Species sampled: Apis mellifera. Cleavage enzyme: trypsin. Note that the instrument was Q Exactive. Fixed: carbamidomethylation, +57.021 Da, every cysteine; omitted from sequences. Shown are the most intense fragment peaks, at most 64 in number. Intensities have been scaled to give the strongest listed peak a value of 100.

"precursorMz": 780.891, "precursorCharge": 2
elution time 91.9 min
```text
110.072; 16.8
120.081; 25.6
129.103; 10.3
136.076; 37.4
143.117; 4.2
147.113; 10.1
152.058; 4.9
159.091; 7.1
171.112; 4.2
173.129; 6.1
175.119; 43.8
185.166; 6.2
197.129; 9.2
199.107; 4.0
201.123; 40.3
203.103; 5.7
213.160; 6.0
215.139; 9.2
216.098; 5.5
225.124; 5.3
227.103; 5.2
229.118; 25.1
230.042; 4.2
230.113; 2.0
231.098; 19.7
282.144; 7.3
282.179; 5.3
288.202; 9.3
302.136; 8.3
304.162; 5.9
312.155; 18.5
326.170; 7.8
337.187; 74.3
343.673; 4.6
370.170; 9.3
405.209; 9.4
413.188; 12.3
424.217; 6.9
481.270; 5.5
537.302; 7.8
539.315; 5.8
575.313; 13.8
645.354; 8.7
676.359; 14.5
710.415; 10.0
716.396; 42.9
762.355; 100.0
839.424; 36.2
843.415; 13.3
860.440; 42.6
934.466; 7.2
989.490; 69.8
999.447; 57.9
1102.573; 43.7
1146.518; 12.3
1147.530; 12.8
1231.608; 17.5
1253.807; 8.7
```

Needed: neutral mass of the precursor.
1559.767 Da, found by subtracting 1.00728 from the m/z and multiplying the difference by 2.

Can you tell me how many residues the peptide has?
13 residues in total.

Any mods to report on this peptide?
No reportable modification.

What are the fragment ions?
y1 175.119; y2 288.202; y5 645.354; y7 860.440; y8 989.490; y9 1102.573; y10 1231.608; b2 229.118; y7-17 843.415; b3-18 312.155; a2 201.123

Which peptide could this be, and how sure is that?
DLTELENTVEELR
Estimated probability: 99%

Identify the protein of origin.
Uncharacterized protein LOC411277 isoform X1 (LOC411277, A0A7M7GS91), residues 2175 to 2187.

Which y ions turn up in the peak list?
y1, y2, y5, y7, y8, y9 and y10.